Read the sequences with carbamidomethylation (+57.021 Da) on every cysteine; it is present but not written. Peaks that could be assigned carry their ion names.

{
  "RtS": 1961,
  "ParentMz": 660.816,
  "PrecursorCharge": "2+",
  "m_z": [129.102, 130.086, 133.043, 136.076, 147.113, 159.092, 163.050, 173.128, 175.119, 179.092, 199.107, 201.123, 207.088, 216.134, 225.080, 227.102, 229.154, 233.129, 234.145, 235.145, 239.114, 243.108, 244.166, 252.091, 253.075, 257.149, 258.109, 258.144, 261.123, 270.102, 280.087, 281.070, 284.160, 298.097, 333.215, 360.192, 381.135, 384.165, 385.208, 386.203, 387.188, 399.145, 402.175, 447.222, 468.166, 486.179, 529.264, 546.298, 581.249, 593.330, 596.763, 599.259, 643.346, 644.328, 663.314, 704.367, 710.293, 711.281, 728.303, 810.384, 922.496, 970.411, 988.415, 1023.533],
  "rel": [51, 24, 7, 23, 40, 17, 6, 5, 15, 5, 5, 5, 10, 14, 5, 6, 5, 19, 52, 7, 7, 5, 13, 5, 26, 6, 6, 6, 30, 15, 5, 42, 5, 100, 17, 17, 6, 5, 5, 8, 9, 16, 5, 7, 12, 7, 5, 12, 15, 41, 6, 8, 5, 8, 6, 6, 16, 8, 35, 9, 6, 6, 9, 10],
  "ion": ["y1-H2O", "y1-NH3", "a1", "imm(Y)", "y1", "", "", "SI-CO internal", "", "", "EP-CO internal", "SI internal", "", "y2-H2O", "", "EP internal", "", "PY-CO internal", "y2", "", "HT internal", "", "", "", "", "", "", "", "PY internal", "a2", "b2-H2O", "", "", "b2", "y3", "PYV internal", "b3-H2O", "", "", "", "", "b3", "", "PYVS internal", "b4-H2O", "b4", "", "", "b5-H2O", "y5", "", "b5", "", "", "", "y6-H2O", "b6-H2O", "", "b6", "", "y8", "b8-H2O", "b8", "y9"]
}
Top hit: CHTSIEPYVSK
Confidence: 99%
PTMs: only the fixed ones; Calculated monoisotopic mass: 1319.6180 Da; Explained intensity: 70%; Bond coverage: 8 of 10; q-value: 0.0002; Organism: Treponema denticola; Neutral mass: 1319.617 Da

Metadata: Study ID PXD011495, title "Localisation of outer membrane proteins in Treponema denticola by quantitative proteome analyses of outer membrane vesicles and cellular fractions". The origin of the sample is Treponema denticola ATCC 35405. Conditions of this sample: strain: ATCC 35405. Proteolysis: trypsin. Instrument | Q Exactive.